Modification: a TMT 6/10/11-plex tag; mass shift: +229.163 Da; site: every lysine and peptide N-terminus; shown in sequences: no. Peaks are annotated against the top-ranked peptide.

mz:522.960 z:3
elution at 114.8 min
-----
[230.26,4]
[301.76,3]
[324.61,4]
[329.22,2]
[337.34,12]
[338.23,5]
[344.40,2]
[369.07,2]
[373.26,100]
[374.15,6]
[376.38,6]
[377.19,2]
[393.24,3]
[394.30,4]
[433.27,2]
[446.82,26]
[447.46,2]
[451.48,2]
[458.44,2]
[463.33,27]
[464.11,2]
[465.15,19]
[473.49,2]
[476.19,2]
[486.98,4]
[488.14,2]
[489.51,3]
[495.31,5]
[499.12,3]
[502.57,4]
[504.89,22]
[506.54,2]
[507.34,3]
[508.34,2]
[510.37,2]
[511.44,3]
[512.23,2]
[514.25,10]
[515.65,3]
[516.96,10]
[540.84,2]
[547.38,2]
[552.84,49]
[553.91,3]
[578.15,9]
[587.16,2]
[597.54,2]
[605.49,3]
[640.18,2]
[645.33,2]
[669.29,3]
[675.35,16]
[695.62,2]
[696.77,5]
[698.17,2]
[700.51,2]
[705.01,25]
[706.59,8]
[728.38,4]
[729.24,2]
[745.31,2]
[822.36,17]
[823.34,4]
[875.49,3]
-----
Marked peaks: 376.38 = y1+, 463.33 = y2+, 578.15 = y3+, 675.35 = y4+, 822.36 = y5+, 745.31 = b4+, 373.26 = b4++, 446.82 = b5++, 495.31 = b6++, 552.84 = b7++, 465.15 = b2-H2O+, 516.96 = precursor-H2O+++, 377.19 = y1+ isotope, 823.34 = y5+ isotope
Leading candidate: RPFDFPDSK
Chance of being right: 99%
PTMs: only the fixed ones | Elemental formula: C67[13C]8H113N15[15N]2O19 | Calculated mass: 1565.8608 Da | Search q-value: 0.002 | Observed mass: 1565.858 Da | Residues whose order the peaks leave open: R1-D4

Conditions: Digestion of the proteins employed trypsin. Fragmentation was carried out by CID, with Orbitrap Fusion Lumos as the instrument. Fragment tolerance: 0.5 m/z.